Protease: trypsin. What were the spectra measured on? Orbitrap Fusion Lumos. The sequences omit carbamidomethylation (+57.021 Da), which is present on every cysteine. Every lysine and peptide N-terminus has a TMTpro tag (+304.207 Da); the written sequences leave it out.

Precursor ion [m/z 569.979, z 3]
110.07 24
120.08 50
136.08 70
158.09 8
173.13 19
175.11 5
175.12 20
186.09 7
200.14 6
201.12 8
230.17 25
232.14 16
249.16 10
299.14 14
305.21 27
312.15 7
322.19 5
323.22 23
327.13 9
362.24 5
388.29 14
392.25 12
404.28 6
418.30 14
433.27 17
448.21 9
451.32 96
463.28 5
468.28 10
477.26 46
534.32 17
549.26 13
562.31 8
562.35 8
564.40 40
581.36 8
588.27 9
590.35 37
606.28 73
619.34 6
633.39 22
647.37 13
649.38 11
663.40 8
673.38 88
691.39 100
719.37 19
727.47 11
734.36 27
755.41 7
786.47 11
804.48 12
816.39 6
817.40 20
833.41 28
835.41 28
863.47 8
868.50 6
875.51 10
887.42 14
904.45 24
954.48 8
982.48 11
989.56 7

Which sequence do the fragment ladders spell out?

The precursor is at m/z 569.979, its charge is 3+, and its neutral mass is 1706.915 Da.

Starting from water plus a proton (19.018), the y series reads from the C-terminus:
y1 175.12: +156.10 = R
y2 232.14: +57.02 = G
y4 448.21: +216.07 = a gap consistent with D + T, or E + S
y5 549.26: +101.05 = T
y6 606.28: +57.02 = G
y7 719.37: +113.09 = L/I
y8 833.41: +114.04 = N
y9 904.45: +71.04 = A
Gap from the last y ion to MH+: 803.47 = an unassigned stretch

b-ion ladder, read starting at the N-terminus, from a single proton (1.007):
b1 362.24: +361.23 = G with the terminal +304.21
b2 477.26: +115.02 = D
b3 590.35: +113.09 = L/I
b4 691.39: +101.04 = T
b5 804.48: +113.09 = L/I
b6 875.51: +71.03 = A
b7 989.56: +114.05 = N

The steps fix GDLTLANLGT<216.07>GR, where a mass stands for residues that they leave open. Read L as L or I.

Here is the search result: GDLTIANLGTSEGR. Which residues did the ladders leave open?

SE accounts for the 216.07 gap (calc. 216.075).
Its calculated mass is 1706.912 Da, and the precursor gives 1706.915.

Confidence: 99%
Fragment matches: 175.12 y1, 232.14 y2, 448.21 y4, 549.26 y5, 606.28 y6, 719.37 y7, 833.41 y8, 904.45 y9, 362.24 b1, 477.26 b2, 590.35 b3, 691.39 b4, 804.48 b5, 875.51 b6, 989.56 b7, 158.09 y1-NH3, 588.27 y6-H2O, 816.39 y8-NH3, 887.42 y9-NH3, 673.38 b4-H2O, 786.47 b5-H2O, 562.35 a3, 663.40 a4, 186.09 int AN, 305.21 intact tag